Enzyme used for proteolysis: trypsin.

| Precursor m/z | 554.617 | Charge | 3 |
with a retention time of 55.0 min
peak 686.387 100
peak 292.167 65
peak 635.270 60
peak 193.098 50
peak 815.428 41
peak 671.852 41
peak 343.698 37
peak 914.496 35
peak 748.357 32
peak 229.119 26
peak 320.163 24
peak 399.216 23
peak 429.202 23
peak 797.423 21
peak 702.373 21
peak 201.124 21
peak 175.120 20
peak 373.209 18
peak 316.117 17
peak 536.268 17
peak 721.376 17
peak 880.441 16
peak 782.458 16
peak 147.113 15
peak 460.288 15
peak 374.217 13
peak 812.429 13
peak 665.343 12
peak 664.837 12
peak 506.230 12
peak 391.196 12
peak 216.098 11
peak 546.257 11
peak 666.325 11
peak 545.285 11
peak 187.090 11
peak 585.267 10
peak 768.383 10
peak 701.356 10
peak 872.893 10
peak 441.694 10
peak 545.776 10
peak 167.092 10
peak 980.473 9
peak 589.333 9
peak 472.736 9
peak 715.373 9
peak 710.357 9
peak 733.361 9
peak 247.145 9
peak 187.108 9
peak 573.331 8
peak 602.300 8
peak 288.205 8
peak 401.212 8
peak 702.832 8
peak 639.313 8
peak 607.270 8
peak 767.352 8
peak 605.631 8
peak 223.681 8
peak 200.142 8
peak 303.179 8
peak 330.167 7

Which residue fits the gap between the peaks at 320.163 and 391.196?
Here the gap is 71.033, a match for alanine (A) with its residue mass of 71.037.

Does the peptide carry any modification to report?
Yes, namely carbamidomethylation on the N-terminus.

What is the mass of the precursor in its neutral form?
Neutral mass = 3 × (m/z − 1.00728) = 1660.829 Da.

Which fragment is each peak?
147.113 [y1 +K], 460.288 [y4 +ANK], 589.333 [y5 +E], 686.387 [y6 +P], 343.698 [y6(2+)], 815.428 [y7 +E], 914.496 [y8 +V], 671.852 [y12(2+)], 721.376 [y13(2+) +V], 320.163 [b2 +[+57.0215]-YV], 391.196 [b3 +A], 506.230 [b4 +D], 635.270 [b5 +E], 748.357 [b6 +I], 797.423 [y7-H2O], 399.216 [y7-H2O(2+)], 193.098 [a1], 292.167 [a2], 201.124 [internal VE-CO], 229.119 [internal VE], 316.117 [internal ADE], 429.202 [internal ADEI]

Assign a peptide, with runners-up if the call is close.
#1 [+57.0215]-YVADEIVEPEANKK	probable, 90%

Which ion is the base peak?
Ion: y6. m/z: 686.387. Corresponds to the last 6 residues (PEANKK), charge 1+.

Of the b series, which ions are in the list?
b2, b3, b4, b5 and b6.

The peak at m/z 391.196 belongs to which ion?
m/z: 391.196 | Ion: b3 | Description: the first 3 residues (YVA), charge 1+